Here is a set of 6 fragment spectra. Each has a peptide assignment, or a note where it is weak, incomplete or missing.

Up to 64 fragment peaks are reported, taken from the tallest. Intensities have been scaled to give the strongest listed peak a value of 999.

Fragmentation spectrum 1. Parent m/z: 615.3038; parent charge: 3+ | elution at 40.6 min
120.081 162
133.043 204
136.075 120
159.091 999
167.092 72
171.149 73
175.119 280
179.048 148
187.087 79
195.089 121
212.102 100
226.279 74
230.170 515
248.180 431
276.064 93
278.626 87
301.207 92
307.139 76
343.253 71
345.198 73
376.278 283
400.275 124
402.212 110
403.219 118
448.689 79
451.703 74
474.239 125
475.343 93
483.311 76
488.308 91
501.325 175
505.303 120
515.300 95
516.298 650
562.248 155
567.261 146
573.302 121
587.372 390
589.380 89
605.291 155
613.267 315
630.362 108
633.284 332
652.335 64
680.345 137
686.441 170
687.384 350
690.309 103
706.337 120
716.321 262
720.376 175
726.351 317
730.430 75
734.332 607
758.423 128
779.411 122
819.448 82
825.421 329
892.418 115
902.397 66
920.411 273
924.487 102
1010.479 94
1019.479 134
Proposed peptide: (+229.16)-DC(+57.02)GATWVVLGHS(+27.99)ER
Probability: 85%
Source protein: Triosephosphate isomerase (TPI1, P60174); Residues: 86-99
Marked peaks: 133.043 -> Imm-C(cam); 159.091 -> Imm-W; 175.119 -> y1; 230.170 -> intact tag; 278.626 -> y4 2+; 307.139 -> y5 2+; 345.198 -> b1; 562.248 -> b3; 605.291 -> a4; 613.267 -> y5; 633.284 -> b4; 706.337 -> a5; 716.321 -> b5-H2O; 726.351 -> y6; 734.332 -> b5; 825.421 -> y7; 892.418 -> a6; 902.397 -> b6-H2O; 920.411 -> b6; 924.487 -> y8; 1019.479 -> b7

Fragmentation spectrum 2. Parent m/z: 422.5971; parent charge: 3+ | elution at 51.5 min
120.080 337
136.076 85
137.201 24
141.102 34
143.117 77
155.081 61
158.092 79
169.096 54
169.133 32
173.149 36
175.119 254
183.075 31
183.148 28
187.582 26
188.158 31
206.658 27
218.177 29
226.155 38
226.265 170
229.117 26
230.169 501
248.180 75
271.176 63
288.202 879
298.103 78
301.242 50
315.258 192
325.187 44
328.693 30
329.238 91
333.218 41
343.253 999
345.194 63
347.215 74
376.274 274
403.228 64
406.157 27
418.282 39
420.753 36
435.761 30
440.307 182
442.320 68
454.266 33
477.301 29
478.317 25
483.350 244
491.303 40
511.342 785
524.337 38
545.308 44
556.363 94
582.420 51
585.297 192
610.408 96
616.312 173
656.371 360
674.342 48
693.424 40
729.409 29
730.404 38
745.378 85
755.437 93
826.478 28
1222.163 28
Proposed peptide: (+229.16)-LPAVVT(-18.01)ADLR
Probability: 85%
Source protein: Electron transfer flavoprotein subunit beta (ETFB, P38117); Residues: 177-186
Marked peaks: 141.102 -> int PA-CO; 155.081 -> int T(-18.01)A; 158.092 -> y1-NH3; 169.096 -> int PA; 175.119 -> y1; 229.117 -> int DL; 230.169 -> intact tag; 271.176 -> y2-NH3; 288.202 -> y2; 315.258 -> a1; 328.693 -> y6 2+; 343.253 -> b1; 403.228 -> y3; 440.307 -> b2; 483.350 -> a3; 511.342 -> b3; 582.420 -> a4; 610.408 -> b4; 656.371 -> y6; 755.437 -> y7; 826.478 -> y8

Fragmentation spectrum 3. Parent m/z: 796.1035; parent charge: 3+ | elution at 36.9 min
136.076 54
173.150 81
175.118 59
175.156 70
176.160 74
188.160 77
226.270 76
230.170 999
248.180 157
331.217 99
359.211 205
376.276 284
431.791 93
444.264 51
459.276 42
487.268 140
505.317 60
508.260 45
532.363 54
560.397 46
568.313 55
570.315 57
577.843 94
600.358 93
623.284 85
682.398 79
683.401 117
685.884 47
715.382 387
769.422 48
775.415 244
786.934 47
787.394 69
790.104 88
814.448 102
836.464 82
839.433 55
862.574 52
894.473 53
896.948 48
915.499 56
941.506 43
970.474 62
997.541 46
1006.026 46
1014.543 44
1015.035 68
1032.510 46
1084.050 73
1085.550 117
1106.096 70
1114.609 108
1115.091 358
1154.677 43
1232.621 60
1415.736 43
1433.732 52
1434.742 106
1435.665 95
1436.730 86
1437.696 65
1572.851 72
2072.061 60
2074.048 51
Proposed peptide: (+229.16)-EQLDVTTSEYEK(+229.16)EK(+229.16)
Probability: 99%
Source protein: 60 kDa heat shock protein, mitochondrial (HSPD1, P10809); Residues: 376-389; Specificity: one end was not made by the enzyme
Marked peaks: 136.076 -> Imm-Y; 230.170 -> intact tag; 331.217 -> a1; 359.211 -> b1; 376.276 -> y1; 431.791 -> y3 2+; 459.276 -> a2; 487.268 -> b2; 505.317 -> y2; 577.843 -> y5 2+; 600.358 -> b3; 685.884 -> y7 2+; 715.382 -> b4; 786.934 -> y9 2+; 790.104 -> prec-H2O 3+; 814.448 -> b5; 836.464 -> y10 2+; 862.574 -> y3; 915.499 -> b6; 941.506 -> b12 2+; 1006.026 -> b13 2+; 1014.543 -> y13 2+; 1085.550 -> b8-H2O; 1154.677 -> y5; 1232.621 -> b9; 1572.851 -> y9

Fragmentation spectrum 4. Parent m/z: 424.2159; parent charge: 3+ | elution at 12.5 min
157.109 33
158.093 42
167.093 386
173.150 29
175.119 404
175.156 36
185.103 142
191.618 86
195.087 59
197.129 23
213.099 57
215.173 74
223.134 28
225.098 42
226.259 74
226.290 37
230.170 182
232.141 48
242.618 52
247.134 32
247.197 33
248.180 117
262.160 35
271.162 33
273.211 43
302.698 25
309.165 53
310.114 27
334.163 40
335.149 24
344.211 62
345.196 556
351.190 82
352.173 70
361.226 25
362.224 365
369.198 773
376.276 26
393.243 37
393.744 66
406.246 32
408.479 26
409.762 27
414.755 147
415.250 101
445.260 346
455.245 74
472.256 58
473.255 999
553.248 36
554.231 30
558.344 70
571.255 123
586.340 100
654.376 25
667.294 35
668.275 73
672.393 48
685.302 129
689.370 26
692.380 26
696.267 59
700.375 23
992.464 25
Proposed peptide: (+229.16)-DQINSDH(+57.02)R
Probability: 75%
Marked peaks: 157.109 -> y1-H2O; 158.093 -> y1-NH3; 175.119 -> y1; 185.103 -> y2 2+; 230.170 -> intact tag; 242.618 -> y3 2+; 310.114 -> int DH(+57.02); 345.196 -> b1; 351.190 -> y2-H2O; 352.173 -> y2-NH3; 369.198 -> y2; 445.260 -> a2; 455.245 -> b2-H2O; 473.255 -> b2; 553.248 -> y4-H2O; 554.231 -> y4-NH3; 558.344 -> a3; 571.255 -> y4; 586.340 -> b3; 667.294 -> y5-H2O; 668.275 -> y5-NH3; 685.302 -> y5; 700.375 -> b4

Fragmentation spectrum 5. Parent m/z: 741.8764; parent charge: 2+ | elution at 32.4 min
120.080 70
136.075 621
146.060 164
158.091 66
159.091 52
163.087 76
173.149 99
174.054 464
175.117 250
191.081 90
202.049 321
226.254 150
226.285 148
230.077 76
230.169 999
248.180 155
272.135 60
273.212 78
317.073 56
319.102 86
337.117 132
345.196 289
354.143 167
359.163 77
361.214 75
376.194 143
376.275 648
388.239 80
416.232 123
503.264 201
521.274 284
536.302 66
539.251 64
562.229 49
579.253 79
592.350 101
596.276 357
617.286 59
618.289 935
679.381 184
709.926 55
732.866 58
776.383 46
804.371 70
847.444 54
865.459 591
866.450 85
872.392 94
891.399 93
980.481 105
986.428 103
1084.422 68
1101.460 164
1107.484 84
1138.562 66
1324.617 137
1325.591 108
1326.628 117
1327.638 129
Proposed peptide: (+229.16)-DASN(+0.98)WSTDK(+229.16)
Probability: 99%
Source protein: Activator of 90 kDa heat shock protein ATPase homolog 1 (AHSA1, O95433); Residues: 31-39
Marked peaks: 159.091 -> Imm-W; 230.169 -> intact tag; 345.196 -> b1; 376.275 -> y1; 388.239 -> a2; 416.232 -> b2; 503.264 -> b3; 592.350 -> y3; 618.289 -> b4; 679.381 -> y4; 732.866 -> prec-H2O 2+; 804.371 -> b5; 847.444 -> y5-H2O; 865.459 -> y5; 891.399 -> b6; 980.481 -> y6; 1107.484 -> b8; 1138.562 -> y8

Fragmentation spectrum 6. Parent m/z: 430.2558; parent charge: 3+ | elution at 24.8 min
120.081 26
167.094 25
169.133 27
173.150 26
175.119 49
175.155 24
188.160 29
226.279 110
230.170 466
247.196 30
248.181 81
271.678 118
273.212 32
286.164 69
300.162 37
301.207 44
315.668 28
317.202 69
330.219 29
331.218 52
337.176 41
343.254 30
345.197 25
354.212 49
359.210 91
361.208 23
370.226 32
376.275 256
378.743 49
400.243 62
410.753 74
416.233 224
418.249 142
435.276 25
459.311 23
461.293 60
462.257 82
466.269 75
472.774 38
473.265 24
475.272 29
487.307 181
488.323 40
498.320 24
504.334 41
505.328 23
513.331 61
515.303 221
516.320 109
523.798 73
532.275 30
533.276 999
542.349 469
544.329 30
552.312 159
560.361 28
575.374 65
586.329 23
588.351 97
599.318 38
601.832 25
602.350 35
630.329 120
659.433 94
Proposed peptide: (+229.16)-STDPVTT(-18.01)K(+229.16)
Probability: 60%
Close rivals: (+229.16)-STDPVT(-18.01)TK(+229.16) (30%)
The peaks do not settle the modification site.
Source protein: Protein PRRC2C (PRRC2C, Q9Y520); Residues: 2149-2156
Marked peaks, assuming the first: 230.170 -> intact tag; 271.678 -> y3-H2O 2+; 317.202 -> b1; 330.219 -> y4 2+; 370.226 -> y5-NH3 2+; 376.275 -> y1; 378.743 -> y5 2+; 400.243 -> b2-H2O; 418.249 -> b2; 459.311 -> y2; 533.276 -> b3; 542.349 -> y3-H2O; 560.361 -> y3; 630.329 -> b4; 659.433 -> y4

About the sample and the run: Species of origin: Homo sapiens. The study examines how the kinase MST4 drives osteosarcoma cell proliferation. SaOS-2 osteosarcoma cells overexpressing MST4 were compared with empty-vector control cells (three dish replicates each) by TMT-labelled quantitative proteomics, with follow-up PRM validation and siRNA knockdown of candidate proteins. The sample: strain: SaOS-2; material: osteosarcoma cells; tmt mix: MST4 overexpression and empty vector control, three replicates each. Digestion enzyme: trypsin. Spectra were acquired by HCD fragmentation; the instrument was Orbitrap Fusion.